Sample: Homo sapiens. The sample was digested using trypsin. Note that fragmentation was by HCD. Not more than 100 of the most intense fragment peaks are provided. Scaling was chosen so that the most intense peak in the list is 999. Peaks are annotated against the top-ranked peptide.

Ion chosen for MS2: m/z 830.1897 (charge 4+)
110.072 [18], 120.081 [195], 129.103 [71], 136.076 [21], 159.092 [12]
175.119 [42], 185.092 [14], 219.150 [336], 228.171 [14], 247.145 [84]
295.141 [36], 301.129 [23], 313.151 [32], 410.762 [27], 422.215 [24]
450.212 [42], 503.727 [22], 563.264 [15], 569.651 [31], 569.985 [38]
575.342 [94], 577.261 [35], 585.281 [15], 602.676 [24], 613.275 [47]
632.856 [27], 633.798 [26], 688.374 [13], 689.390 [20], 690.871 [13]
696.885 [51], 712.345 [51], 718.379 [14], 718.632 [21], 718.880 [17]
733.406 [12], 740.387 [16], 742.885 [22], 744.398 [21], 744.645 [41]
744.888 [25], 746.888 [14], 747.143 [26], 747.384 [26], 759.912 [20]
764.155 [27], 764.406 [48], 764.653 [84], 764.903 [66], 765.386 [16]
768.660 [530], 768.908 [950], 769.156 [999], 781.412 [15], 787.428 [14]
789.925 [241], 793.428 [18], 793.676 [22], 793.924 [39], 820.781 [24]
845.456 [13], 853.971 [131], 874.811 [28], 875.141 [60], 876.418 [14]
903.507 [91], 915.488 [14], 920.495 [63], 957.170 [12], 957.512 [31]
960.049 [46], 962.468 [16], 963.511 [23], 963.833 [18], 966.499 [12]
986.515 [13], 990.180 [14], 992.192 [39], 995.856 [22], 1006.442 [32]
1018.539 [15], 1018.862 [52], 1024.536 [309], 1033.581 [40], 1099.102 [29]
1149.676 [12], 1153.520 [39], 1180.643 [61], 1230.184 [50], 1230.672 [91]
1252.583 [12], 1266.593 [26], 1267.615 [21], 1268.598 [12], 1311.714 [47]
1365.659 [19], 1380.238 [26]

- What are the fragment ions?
  * 175.119 = y_1 +R
* 410.762 = y_6 2+
* 1149.676 = y_9 +LSE
* 575.342 = y_9 2+
* 632.856 = y_10 2+ +D
* 696.885 = y_11 2+ +Q
* 789.925 = y_12 2+ +W
* 853.971 = y_13 2+ +K
* 569.651 = y_13 3+
* 903.507 = y_14 2+ +V
* 602.676 = y_14 3+
* 960.049 = y_15 2+ +L
* 1033.581 = y_16 2+ +F
* 689.390 = y_16 3+
* 1099.102 = y_17 2+ +M
* 1180.643 = y_18 2+ +Y
* 787.428 = y_18 3+
* 1230.184 = y_19 2+ +V
* 1311.714 = y_20 2+ +Y
* 874.811 = y_20 3+
* 1380.238 = y_21 2+ +H
* 920.495 = y_21 3+
* 992.192 = y_23 3+ +SQ
* 744.398 = y_23 4+
* 1024.536 = y_24 3+ +P
* 768.660 = y_24 4+
* 793.428 = y_25 4+ +V
* 247.145 = b_2 +FV
* 1252.583 = b_10
* 688.374 = y_11-NH3 2+
* 781.412 = y_12-NH3 2+
* 845.456 = y_13-NH3 2+
* 219.150 = a_2
* 295.141 = PSQ-H2O internal
* 313.151 = PSQ internal
* 450.212 = PSQH internal
* 563.264 = HYVY internal
* 613.275 = PSQHY internal
* 712.345 = PSQHYV internal
* 110.072 = imm H
* 120.081 = imm F
* 136.076 = imm Y
* 159.092 = imm W
* 569.985 = y_13 3+ isotope
* 744.645 = y_23 4+ isotope
* 744.888 = y_23 4+ 2nd isotope
* 768.908 = y_24 4+ isotope
* 769.156 = y_24 4+ 2nd isotope
* 793.676 = y_25 4+ isotope
* 793.924 = y_25 4+ 2nd isotope
* 875.141 = y_20 3+ isotope

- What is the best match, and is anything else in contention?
  FVPSQHYVYMFLVKWQDLSEKVVYRR (secure)